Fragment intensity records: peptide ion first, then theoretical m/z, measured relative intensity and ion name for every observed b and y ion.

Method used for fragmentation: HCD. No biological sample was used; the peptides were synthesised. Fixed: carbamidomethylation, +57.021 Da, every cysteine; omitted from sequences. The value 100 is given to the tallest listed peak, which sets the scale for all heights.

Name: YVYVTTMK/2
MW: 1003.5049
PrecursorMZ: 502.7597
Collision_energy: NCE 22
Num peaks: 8
263.139 33 b2
371.694 2 y6 2+
379.201 1 y3
426.202 3 b3
480.249 6 y4
579.317 9 y5
742.380 100 y6
841.449 7 y7

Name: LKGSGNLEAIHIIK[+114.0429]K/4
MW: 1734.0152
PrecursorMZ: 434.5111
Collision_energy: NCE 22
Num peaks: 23
147.113 2 y1
242.186 3 b2
279.156 5 b6 2+
312.871 1 y7 3+
335.698 3 b7 2+
376.742 19 y5 2+
389.251 3 y2
393.580 13 y9 3+
400.219 3 b8 2+
433.285 12 y6 2+
443.261 4 b5
468.803 100 y7 2+
502.335 7 y3
530.310 1 b14 3+
533.324 84 y8 2+
541.318 10 y14 3+
557.304 35 b6
560.809 1 b11 2+
589.866 25 y9 2+
615.419 8 y4
670.388 9 b7
675.399 2 y11 2+
752.478 5 y5

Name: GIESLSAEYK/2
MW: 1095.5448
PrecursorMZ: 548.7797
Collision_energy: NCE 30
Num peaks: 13
147.113 13 y1
171.113 46 b2
300.155 7 b3
310.176 26 y2
355.690 3 y6 2+
387.187 5 b4
439.219 11 y3
510.256 20 y4
520.269 2 y9 2+
597.288 60 y5
710.372 24 y6
797.404 68 y7
926.447 100 y8

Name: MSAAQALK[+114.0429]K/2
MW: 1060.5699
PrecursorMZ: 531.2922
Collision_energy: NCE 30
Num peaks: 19
147.113 31 y1
219.080 51 b2
290.117 48 b3
351.219 6 y5 2+
361.154 21 b4
386.737 17 y6 2+
389.251 58 y2
422.256 16 y7 2+
465.772 20 y8 2+
489.213 9 b5
502.335 46 y3
560.250 5 b6
573.372 100 y4
673.334 6 b7
701.430 71 y5
772.468 92 y6
843.505 98 y7
915.472 8 b8
930.537 94 y8

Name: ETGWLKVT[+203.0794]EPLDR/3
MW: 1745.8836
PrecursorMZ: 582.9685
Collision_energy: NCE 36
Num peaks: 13
175.119 54 y1
231.098 9 b2
250.645 7 y4 2+
288.119 19 b3
290.146 5 y2
403.230 3 y3
474.198 19 b4
500.283 100 y4
587.282 11 b5
629.325 21 y5
715.377 1 b6
814.446 12 b7
933.452 1 y6

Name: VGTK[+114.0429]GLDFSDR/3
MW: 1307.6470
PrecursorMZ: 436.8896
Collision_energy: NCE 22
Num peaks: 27
157.097 10 b2
175.119 9 y1
189.093 1 y3 2+
250.645 3 b4 2+
258.145 3 b3
262.627 28 y4 2+
279.156 2 b5 2+
290.146 13 y2
320.140 14 y5 2+
335.698 9 b6 2+
376.682 2 y6 2+
377.178 92 y3
393.211 21 b7 2+
466.745 3 b8 2+
500.283 8 b4
510.261 18 b9 2+
524.246 80 y4
526.262 14 y8 2+
557.304 10 b5
567.775 5 b10 2+
576.786 27 y9 2+
605.297 42 y10 2+
639.273 100 y5
670.388 22 b6
752.357 2 y6
785.415 30 b7
809.379 13 y7

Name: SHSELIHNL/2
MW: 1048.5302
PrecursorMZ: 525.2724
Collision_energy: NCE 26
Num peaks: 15
225.098 100 b2
246.145 22 y2
312.130 12 b3
383.204 50 y3
402.704 31 b7 2+
441.173 9 b4
459.725 56 b8 2+
481.756 22 y8 2+
496.288 9 y4
554.257 19 b5
609.372 3 y5
667.341 34 b6
738.414 6 y6
804.400 19 b7
825.446 94 y7

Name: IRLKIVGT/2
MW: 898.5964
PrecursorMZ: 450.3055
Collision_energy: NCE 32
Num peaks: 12
120.066 46 y1
177.087 44 y2
270.192 16 b2
276.155 7 y3
312.731 22 b5 2+
362.266 52 b6 2+
383.277 5 b3
390.776 11 b7 2+
511.371 100 b4
624.456 88 b5
723.524 57 b6
780.545 15 b7

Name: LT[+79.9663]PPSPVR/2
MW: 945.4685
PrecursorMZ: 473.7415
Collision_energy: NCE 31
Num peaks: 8
175.119 6 y1
278.166 10 y5 2+
295.105 5 b2
326.692 75 y6 2+
371.240 5 y3
458.272 8 y4
555.325 100 y5
652.378 45 y6

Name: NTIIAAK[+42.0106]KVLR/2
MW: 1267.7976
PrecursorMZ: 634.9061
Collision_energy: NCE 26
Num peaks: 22
175.119 10 y1
216.098 40 b2
288.203 7 y2
329.182 49 b3
378.758 2 y6 2+
387.271 10 y3
414.277 10 y7 2+
442.266 16 b4
470.819 26 y8 2+
513.303 5 b5
515.366 11 y4
527.361 48 y9 2+
577.885 17 y10 2+
584.340 3 b6
685.472 17 y5
754.446 3 b7
756.509 41 y6
827.546 100 y7
940.630 97 y8
981.609 5 b9
1053.714 24 y9
1094.693 5 b10

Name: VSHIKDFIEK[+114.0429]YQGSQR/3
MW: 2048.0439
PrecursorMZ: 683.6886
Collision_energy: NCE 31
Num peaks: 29
175.119 15 y1
187.108 3 b2
288.148 3 y5 2+
303.178 5 y2
324.167 36 b3
390.210 9 y3
437.251 12 b4
447.231 72 y4
470.766 5 b8 2+
490.749 13 y7 2+
535.287 5 b9 2+
555.270 5 y8 2+
565.346 4 b5
575.290 76 y5
656.356 12 b10 2+
680.373 9 b6
685.347 4 y10 2+
737.888 8 b11 2+
738.353 100 y6
801.917 4 b12 2+
806.908 24 y12 2+
827.441 14 b7
863.450 13 y13 2+
931.979 10 y14 2+
940.525 19 b8
975.495 6 y15 2+
980.491 26 y7
1069.568 20 b9
1109.533 23 y8